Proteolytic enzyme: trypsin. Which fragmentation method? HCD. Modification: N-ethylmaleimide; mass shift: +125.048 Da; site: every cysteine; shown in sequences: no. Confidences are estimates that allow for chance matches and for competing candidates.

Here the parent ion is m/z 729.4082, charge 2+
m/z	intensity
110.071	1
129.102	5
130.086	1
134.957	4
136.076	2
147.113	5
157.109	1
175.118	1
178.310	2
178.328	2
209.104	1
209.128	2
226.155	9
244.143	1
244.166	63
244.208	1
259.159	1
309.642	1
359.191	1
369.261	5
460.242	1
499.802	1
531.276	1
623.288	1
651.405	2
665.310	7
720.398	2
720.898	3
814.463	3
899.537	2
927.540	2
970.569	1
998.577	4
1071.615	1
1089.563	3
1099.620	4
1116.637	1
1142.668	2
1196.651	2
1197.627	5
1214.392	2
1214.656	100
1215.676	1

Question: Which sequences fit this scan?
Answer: RIVPGQYLATDPK (prob. 0.99)

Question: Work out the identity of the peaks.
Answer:
| m/z | ion |
|---|---|
| 129.102 | y1-H2O |
| 130.086 | y1-NH3 |
| 136.076 | immonium Y |
| 147.113 | y1 |
| 226.155 | y2-H2O |
| 244.166 | y2 |
| 359.191 | y3 |
| 369.261 | b3 |
| 460.242 | y4 |
| 499.802 | b9++ |
| 531.276 | y5 |
| 651.405 | b6 |
| 720.398 | precursor-H2O++ |
| 720.898 | precursor-NH3++ |
| 814.463 | b7 |
| 927.540 | b8 |
| 998.577 | b9 |
| 1089.563 | y10 |
| 1099.620 | b10 |
| 1196.651 | b11-H2O |
| 1197.627 | b11-NH3 |
| 1214.656 | b11 |